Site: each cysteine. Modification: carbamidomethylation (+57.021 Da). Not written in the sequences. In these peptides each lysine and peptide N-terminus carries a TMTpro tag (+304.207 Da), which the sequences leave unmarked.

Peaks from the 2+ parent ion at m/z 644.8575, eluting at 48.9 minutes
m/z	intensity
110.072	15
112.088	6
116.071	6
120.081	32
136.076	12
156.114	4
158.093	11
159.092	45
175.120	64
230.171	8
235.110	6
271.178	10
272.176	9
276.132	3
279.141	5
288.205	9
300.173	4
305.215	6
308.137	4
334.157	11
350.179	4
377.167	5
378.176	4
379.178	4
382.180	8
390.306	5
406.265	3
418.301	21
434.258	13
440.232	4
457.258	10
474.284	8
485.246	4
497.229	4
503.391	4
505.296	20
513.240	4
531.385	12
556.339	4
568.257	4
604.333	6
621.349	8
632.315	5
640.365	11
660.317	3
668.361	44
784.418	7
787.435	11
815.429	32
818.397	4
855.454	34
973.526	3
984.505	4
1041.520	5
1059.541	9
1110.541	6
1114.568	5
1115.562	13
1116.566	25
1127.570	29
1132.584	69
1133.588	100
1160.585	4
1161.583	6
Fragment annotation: 112.09 (immonium R-NH3) | 120.08 (immonium F) | 136.08 (immonium Y) | 158.09 (y(1)-NH3) | 159.09 (immonium W) | 175.12 (y(1)) | 235.11 (internal AY) | 271.18 (y(2)-NH3) | 272.18 (internal WL-CO) | 288.21 (y(2)) | 300.17 (internal WL) | 305.22 (cleaved tag) | 334.16 (internal FW) | 382.18 (internal AYF) | 406.27 (a(1)) | 434.26 (b(1)) | 457.26 (y(3)-NH3) | 474.28 (y(3)) | 505.30 (b(2)) | 568.26 (internal AYFW) | 621.35 (y(4)) | 640.37 (a(3)) | 668.36 (b(3)) | 784.42 (y(5)) | 787.44 (a(4)) | 815.43 (b(4)) | 855.45 (y(6))
Peptide: EAYFWLR, 99%
PTMs: only the fixed ones; Elemental formula: C57[13C]7H90N12[15N]2O14; Monoisotopic mass: 1287.6936 Da; Explained intensity: 51%; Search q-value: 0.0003; Protein's organism: Mus musculus

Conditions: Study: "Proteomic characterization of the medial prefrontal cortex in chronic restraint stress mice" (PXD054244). Taxonomy: Mus musculus. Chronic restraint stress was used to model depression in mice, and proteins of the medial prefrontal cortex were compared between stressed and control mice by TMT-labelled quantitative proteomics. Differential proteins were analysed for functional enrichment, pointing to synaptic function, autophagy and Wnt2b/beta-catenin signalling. The sample was digested using trypsin. Measurements were performed with Orbitrap Fusion Lumos as the instrument.